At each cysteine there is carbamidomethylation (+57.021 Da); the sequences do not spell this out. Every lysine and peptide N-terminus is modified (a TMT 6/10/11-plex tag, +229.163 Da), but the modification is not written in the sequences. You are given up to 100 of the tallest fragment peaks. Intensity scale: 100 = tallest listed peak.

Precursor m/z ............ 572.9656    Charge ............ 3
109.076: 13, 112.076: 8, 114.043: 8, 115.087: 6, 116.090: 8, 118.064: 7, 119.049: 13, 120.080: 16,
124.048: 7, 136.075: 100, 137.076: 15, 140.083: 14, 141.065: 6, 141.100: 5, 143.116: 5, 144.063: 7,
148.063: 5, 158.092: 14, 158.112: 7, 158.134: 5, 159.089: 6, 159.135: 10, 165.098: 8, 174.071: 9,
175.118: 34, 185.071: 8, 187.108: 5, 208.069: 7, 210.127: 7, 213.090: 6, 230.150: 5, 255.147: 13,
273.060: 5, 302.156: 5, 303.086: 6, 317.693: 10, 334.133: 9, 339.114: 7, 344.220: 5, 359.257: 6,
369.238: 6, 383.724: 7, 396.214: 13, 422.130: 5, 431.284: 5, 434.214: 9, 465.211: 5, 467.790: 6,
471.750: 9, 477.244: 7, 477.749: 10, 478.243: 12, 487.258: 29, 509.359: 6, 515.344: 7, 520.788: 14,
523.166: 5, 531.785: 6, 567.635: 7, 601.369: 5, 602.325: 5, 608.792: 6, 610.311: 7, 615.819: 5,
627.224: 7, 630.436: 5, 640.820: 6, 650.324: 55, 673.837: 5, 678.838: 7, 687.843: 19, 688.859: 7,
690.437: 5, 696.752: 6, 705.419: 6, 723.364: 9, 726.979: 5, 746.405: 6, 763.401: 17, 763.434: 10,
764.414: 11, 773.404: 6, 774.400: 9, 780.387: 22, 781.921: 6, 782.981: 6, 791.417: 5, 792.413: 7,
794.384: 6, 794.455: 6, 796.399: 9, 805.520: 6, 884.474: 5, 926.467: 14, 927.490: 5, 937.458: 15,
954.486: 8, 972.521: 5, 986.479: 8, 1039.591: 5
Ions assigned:
175.118 → y1 +R
487.258 → y5
650.324 → y6 +Y
763.401 → y7 +L
926.467 → y8 +Y
791.417 → b4
396.214 → b4 2+
954.486 → b5 +Y
477.749 → b5 2+
615.819 → b7 2+ +LY
687.843 → b9 2+ +GS
723.364 → b10 2+ +A
158.092 → y1-NH3
255.147 → y2-NH3
773.404 → b4-H2O
774.400 → b4-NH3
937.458 → b5-NH3
678.838 → b9-H2O 2+
120.080 → immonium F
136.075 → immonium Y
Matches: {"RFEEYLYGSAPR": 0.99}
Mods: only the fixed ones; Theoretical neutral mass: 1715.8834 Da; Precursor error: -4.9 ppm; Bonds covered: 7 of 11; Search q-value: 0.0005; Measured neutral mass: 1715.875 Da; Order not shown by the fragments: R1-E4, G8-S9

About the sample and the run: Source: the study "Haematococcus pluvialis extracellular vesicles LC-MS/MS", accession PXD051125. EVs isolated from culture medium; proteins extracted with an exosome protein kit, reduced with DTT, alkylated with iodoacetamide, trypsin digested, C18 desalted, TMT labelled, HPLC fractionated, LC-MS/MS, MaxQuant. The sample: organism: Haematococcus pluvialis; material: extracellular vesicles from culture medium; treatment: high light (350 µmol/m2/s) and sodium acetate (45 mM) stress; extract: exosome protein extraction kit, tryptic peptides; method: TMT labelling, HPLC fractionation, LC-MS/MS. The sample was digested using trypsin.